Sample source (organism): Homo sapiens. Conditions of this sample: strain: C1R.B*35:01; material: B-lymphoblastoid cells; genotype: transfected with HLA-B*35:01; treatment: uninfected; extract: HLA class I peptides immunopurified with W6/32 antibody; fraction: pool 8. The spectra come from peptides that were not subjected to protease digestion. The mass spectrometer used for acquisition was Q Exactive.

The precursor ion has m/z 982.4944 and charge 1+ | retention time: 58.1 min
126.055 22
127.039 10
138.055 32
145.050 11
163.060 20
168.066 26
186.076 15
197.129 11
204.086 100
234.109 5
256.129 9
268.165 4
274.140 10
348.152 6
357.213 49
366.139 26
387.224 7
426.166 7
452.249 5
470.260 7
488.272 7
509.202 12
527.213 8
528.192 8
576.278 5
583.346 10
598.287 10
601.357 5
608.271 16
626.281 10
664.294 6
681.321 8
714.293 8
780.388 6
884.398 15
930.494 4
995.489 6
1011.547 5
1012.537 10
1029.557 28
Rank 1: YFDTVPVAA
Posterior probability: 90%
Runners-up: none close
Modified residues: none; Molecular formula: C47H67N9O14; Calculated mass: 981.4807 Da; Precursor mass error: +6.5 ppm; Share of listed intensity explained: 20%; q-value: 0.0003; Source protein: Splicing factor 3B subunit 3 (SF3B3, Q15393); Protein positions: 329-337; Organism: Homo sapiens; Order not fixed by the main ion series: Y1-D3, P6-A9
Annotation:
357.21	y4
426.17	b3
509.20	b4-H2O
527.21	b4
598.29	a5
608.27	b5-H2O
626.28	b5